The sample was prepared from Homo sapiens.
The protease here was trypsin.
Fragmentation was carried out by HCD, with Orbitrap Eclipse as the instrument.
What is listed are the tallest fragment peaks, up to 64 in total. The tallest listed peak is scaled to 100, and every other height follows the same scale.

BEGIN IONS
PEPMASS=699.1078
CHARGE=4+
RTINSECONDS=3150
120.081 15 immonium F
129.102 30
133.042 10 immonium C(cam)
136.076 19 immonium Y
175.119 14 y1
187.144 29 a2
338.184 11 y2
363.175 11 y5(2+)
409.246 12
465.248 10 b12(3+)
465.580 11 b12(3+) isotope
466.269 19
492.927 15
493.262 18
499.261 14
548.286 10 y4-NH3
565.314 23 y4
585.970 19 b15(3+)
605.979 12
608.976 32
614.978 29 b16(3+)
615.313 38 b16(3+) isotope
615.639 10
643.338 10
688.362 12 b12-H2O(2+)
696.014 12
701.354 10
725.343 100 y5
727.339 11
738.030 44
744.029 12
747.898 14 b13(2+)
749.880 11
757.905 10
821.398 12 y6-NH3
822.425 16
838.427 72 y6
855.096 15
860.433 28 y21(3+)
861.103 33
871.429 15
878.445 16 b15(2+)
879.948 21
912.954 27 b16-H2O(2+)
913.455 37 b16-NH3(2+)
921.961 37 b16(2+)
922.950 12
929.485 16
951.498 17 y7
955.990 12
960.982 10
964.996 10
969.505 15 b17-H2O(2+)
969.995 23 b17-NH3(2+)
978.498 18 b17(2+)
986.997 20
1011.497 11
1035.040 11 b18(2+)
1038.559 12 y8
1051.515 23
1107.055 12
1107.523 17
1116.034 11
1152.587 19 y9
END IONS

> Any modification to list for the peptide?
Yes, this peptide has carbamidomethylation on C19.

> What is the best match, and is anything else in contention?
TLKNRIEENTGHTFNSLLC[Carbamidomethyl]NLYR
Posterior probability: 99%
Competing matches: -

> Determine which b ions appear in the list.
b12, b13, b15, b16, b17 and b18.

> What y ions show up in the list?
y1, y2, y4, y5, y6, y7, y8, y9 and y21.